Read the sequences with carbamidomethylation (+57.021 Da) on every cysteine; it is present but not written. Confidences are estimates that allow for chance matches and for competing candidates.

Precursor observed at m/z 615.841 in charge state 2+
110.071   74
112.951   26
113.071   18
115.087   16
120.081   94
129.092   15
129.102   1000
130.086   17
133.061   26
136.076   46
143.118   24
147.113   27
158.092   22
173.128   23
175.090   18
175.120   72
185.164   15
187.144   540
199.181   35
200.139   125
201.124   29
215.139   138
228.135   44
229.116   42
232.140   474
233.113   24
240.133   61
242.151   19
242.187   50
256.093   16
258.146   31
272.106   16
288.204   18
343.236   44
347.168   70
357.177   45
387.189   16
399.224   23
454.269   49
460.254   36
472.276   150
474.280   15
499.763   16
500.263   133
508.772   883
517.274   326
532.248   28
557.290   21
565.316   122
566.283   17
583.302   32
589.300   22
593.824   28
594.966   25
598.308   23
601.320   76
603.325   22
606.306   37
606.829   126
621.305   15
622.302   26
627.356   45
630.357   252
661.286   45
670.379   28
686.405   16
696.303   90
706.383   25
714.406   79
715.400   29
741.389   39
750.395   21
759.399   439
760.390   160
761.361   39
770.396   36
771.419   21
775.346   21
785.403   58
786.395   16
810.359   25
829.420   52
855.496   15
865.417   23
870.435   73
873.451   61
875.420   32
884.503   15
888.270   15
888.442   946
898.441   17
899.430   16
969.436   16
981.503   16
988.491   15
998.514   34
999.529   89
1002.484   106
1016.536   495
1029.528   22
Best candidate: TLKEELGIDGR
Certainty: 0.99
Elemental formula: C52H91N15O19
Explained intensity: 65%
Precursor neutral mass: 1229.667 Da
Stretches of unproven order: none
Peak labels: 175.12 [y1]; 232.14 [y2]; 347.17 [y3]; 460.25 [y4]; 517.27 [y5]; 630.36 [y6]; 759.40 [y7]; 888.44 [y8]; 1016.54 [y9]; 508.77 [y9++]; 565.32 [y10++]; 215.14 [b2]; 343.24 [b3]; 472.28 [b4]; 601.32 [b5]; 714.41 [b6]; 771.42 [b7]; 884.50 [b8]; 999.53 [b9]; 158.09 [y1-NH3]; 741.39 [y7-H2O]; 870.44 [y8-H2O]; 998.51 [y9-H2O]; 499.76 [y9-H2O++]; 454.27 [b4-H2O]; 583.30 [b5-H2O]; 187.14 [a2]; 686.41 [a6]; 606.83 [prec-H2O++]; 201.12 [int. ID-CO]; 229.12 [int. ID]; 240.13 [int. KE-H2O]; 242.19 [int. LK]; 258.15 [int. KE]; 387.19 [int. KEE]; 399.22 [int. LGID]

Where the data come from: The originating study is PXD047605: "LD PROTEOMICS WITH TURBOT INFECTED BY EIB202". The biological material was derived from Scophthalmus maximus. Recorded for this sample: material: liver lipid droplets; time: 48 hours post-injection; treatment: PBS injection (control). Digestion of the proteins employed trypsin. MS/MS on Q Exactive HF, fragmentation by HCD.